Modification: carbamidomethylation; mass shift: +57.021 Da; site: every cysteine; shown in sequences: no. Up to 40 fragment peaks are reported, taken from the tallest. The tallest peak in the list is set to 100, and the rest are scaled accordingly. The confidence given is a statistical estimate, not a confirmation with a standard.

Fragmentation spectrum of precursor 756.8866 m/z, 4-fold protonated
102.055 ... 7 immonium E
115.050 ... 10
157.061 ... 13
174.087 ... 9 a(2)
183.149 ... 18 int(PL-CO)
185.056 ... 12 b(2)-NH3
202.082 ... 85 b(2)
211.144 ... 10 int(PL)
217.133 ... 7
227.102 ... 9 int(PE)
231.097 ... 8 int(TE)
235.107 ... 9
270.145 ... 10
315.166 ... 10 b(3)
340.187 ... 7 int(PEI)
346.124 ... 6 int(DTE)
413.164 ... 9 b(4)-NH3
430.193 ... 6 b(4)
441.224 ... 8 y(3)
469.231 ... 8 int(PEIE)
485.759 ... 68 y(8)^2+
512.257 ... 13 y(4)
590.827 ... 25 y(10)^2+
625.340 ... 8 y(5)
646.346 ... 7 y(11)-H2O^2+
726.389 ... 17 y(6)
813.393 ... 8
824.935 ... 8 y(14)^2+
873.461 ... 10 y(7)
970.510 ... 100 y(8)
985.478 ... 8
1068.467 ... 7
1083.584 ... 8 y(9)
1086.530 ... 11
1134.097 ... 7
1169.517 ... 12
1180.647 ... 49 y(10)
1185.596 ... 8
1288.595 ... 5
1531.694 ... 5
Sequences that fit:
1. SNLDTEVTTAKESPEIEPLPFTLAHER, probability 90%
Molecular formula: C132H210N34O47; Mass error: +2.8 ppm; Intensity explained: 82%; Protein: Dual E2 ubiquitin-conjugating enzyme/E3 ubiquitin-protein ligase BIRC6 (BIRC6, Q9NR09); Location: 2301-2327; Precursor neutral mass: 3023.517 Da; Order taken from the database: S1-N2, T5-S13, P14-E17, H25-R27

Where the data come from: Sample from Homo sapiens. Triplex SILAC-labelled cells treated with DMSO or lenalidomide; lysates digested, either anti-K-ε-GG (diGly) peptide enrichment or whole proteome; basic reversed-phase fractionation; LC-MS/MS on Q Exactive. Conditions of this sample: extract: whole proteome; method: triplex SILAC (light/medium/heavy), basic reversed-phase fractionation, Q Exactive; silac mix: light DMSO, medium lenalidomide 1 uM, heavy lenalidomide 10 uM; fraction: 01. Digested with trypsin. Peptide fragmentation: HCD.